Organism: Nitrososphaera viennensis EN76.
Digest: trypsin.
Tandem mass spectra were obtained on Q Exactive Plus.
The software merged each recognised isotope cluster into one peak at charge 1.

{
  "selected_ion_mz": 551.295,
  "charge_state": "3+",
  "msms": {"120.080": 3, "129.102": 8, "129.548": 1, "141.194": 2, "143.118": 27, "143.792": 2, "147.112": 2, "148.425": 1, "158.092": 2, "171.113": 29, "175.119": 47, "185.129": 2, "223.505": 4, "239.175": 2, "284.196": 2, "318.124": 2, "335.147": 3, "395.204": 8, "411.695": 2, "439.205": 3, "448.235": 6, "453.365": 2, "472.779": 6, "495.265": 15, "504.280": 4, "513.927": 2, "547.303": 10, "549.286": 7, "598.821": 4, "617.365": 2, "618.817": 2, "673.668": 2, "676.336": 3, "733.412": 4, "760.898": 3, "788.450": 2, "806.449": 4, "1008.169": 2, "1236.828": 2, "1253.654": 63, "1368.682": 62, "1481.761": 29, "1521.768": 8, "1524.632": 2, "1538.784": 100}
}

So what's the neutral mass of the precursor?
1650.863 Da, where the mass equals 3 times (m/z − 1.00728).

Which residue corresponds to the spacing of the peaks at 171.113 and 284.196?
The residue matching the gap of 113.083 is leucine or isoleucine (L/I), residue mass 113.084.

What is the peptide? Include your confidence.
LGLDGHDRGALVLC(+57.02)R
Conf.: 99%

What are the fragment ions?
175.119: y1; 335.147: y2; 448.235: y3; 547.303: y4; 788.450: y7; 472.779: y8^2; 598.821: y10^2; 1253.654: y11; 1368.682: y12; 1481.761: y13; 1538.784: y14; 171.113: b2; 284.196: b3; 158.092: y1-NH3; 318.124: y2-NH3; 618.817: y11-NH3^2; 676.336: y12-NH3^2; 1521.768: y14-NH3; 760.898: y14-H2O^2; 143.118: a2; 185.129: internal AL

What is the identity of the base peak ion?
The ion at m/z 1538.784 is y14, corresponding to the last 14 residues (GLDGHDRGALVLCR), charge 1+.

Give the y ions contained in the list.
y1, y2, y3, y4, y7, y8, y10, y11, y12, y13 and y14.

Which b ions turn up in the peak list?
b2 and b3.